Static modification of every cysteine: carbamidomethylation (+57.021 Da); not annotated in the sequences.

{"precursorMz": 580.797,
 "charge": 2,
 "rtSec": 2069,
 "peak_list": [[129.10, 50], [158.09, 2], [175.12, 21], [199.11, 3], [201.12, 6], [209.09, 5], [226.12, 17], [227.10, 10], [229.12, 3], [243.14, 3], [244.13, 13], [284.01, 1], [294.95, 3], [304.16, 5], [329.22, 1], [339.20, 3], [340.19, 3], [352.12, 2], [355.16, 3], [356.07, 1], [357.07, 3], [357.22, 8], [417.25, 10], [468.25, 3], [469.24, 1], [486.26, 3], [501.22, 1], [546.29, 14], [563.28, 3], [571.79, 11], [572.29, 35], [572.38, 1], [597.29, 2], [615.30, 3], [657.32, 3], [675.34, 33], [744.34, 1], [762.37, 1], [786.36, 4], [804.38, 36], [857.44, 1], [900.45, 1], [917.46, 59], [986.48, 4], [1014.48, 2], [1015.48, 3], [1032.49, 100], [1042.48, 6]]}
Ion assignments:
175.12 y1 +R
304.16 y2 +E
417.25 y3 +L
546.29 y4 +E
675.34 y5 +E
804.38 y6 +E
917.46 y7 +L
1032.49 y8 +D
244.13 b2 +KD
357.22 b3 +L
486.26 b4 +E
615.30 b5 +E
744.34 b6 +E
986.48 b8 +LE
158.09 y1-NH3
657.32 y5-H2O
1014.48 y8-H2O
226.12 b2-H2O
227.10 b2-NH3
339.20 b3-H2O
340.19 b3-NH3
468.25 b4-H2O
597.29 b5-H2O
329.22 a3
571.79 precursor-H2O^2
572.29 precursor-NH3^2
201.12 internal DL-CO
229.12 internal DL
243.14 internal LE
501.22 internal LEEE
Match: KDLEEELER (99%)
Mods: none
Elemental formula: C48H81N13O20
Calculated monoisotopic mass: 1159.5721 Da
Precursor neutral mass: 1159.579 Da

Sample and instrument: Organism of origin: Homo sapiens. Fragmentation = HCD.